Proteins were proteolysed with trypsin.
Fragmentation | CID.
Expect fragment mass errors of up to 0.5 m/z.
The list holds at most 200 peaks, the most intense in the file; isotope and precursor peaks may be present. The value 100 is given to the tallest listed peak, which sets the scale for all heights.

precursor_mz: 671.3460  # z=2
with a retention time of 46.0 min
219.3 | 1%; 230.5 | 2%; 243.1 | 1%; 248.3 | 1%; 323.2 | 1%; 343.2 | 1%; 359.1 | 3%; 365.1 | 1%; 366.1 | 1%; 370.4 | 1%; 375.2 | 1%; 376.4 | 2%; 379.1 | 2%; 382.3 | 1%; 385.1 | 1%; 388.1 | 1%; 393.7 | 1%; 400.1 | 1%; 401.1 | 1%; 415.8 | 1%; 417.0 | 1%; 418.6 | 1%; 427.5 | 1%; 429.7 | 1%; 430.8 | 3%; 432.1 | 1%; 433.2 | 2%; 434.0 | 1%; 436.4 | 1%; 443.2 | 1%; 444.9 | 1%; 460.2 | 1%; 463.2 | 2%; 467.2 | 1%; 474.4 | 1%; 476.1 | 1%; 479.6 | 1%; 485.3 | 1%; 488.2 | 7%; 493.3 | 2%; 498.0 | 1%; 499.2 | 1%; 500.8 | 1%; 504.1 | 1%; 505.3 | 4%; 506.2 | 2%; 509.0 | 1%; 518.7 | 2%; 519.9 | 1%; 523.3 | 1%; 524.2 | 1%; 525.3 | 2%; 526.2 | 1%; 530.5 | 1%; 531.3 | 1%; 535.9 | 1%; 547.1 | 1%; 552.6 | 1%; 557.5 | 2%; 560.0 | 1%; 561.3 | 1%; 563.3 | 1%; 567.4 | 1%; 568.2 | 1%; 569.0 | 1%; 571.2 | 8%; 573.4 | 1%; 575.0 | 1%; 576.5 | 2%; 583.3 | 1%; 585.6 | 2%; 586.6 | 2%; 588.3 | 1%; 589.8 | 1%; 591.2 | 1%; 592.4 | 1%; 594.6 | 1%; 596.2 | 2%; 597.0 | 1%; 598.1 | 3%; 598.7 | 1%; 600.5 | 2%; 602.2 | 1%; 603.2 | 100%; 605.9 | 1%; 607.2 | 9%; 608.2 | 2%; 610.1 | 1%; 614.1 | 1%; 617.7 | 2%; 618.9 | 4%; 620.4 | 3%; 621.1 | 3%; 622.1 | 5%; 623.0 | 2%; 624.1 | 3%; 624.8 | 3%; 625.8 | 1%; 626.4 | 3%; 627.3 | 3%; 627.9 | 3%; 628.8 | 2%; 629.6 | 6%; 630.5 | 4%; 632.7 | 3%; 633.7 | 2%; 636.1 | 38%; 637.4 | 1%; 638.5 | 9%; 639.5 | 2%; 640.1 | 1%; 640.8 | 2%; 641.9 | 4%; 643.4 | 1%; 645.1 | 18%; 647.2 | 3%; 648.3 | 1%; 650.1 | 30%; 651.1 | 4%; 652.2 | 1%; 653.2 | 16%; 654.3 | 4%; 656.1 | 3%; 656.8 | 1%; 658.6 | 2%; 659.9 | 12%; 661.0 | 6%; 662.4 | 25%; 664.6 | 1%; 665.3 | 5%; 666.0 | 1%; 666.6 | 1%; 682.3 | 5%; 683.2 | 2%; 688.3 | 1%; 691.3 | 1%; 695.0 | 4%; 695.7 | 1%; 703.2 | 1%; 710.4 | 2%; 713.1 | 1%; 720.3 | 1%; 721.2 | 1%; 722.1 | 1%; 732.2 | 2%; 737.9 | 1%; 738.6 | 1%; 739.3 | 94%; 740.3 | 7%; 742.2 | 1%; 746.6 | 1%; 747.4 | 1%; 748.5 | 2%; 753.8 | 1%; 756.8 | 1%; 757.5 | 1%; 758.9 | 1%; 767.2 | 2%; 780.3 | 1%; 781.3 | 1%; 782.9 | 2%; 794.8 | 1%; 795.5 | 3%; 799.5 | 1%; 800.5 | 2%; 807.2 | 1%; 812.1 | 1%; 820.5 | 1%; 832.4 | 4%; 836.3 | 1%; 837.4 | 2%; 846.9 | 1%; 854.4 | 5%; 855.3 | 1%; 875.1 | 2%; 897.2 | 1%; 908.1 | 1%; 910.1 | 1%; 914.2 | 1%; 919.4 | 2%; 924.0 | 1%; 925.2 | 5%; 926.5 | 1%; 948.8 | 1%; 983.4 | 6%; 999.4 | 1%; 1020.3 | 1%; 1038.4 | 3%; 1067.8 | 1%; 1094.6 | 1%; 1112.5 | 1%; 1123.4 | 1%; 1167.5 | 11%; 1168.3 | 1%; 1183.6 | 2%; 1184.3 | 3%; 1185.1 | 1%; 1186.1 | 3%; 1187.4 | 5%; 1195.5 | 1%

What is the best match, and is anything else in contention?
[+229.1629]-EEDGPPALER - almost certain

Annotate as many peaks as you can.
682.3: y6 | 739.3: y7 | 983.4: y9 | 359.1: b1 | 603.2: b3 | 925.2: b7 | 1038.4: b8 | 1167.5: b9 | 665.3: y6-NH3 | 662.4: precursor-H2O^2 | 683.2: y6 M+1 | 740.3: y7 M+1 | 1168.3: b9 M+1

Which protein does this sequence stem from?
Inverted formin-2 (Inf2, Q0GNC1), residues 1090 to 1099.

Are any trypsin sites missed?
Missed sites: 0.

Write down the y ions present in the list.
y6, y7 and y9.

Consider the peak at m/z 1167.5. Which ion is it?
You are looking at b9 at m/z 1167.5, which corresponds to the first 9 residues (EEDGPPALE), charge 1+.